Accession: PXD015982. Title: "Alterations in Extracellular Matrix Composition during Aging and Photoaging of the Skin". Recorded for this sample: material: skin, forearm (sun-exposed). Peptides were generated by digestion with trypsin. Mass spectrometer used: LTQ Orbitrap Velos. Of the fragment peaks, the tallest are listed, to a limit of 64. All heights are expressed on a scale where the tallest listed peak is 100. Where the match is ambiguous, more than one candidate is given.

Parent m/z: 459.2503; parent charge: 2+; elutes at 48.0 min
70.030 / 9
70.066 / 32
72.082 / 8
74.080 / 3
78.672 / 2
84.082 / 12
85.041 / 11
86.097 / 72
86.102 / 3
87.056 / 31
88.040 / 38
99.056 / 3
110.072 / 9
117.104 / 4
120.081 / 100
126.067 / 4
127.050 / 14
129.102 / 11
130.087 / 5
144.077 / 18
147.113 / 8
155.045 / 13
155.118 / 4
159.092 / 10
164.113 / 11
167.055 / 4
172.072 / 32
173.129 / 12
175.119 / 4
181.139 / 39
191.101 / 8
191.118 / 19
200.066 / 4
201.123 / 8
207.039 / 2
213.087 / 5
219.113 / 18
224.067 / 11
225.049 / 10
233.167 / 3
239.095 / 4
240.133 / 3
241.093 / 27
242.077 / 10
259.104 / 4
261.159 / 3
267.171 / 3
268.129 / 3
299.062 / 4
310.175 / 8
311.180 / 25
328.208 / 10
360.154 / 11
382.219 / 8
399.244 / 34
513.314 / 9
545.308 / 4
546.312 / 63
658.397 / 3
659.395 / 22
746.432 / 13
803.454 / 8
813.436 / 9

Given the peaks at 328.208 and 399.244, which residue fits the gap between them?
The spacing of 71.036 matches alanine (A), whose residue mass is 71.037.

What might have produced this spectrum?
NGSLFAFR[Label:13C(6)]
Confidence: near certain

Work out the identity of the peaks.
[(181.139, "y1"), (328.208, "y2"), (399.244, "y3"), (546.312, "y4"), (659.395, "y5"), (746.432, "y6"), (803.454, "y7"), (172.072, "b2"), (259.104, "b3"), (164.113, "y1-17"), (311.180, "y2-17"), (382.219, "y3-17"), (155.045, "b2-17"), (241.093, "b3-18"), (242.077, "b3-17"), (87.056, "a1"), (144.077, "a2"), (173.129, "int SL-28"), (191.118, "int FA-28"), (201.123, "int SL"), (219.113, "int FA"), (233.167, "int LF-28"), (261.159, "int LF"), (86.097, "Imm-L/I"), (120.081, "Imm-F")]

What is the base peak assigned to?
m/z: 120.081 | Ion: Imm-F | Description: the immonium ion of phenylalanine

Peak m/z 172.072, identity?
The peak at m/z 172.072 is b2: the first 2 residues (NG), charge 1+.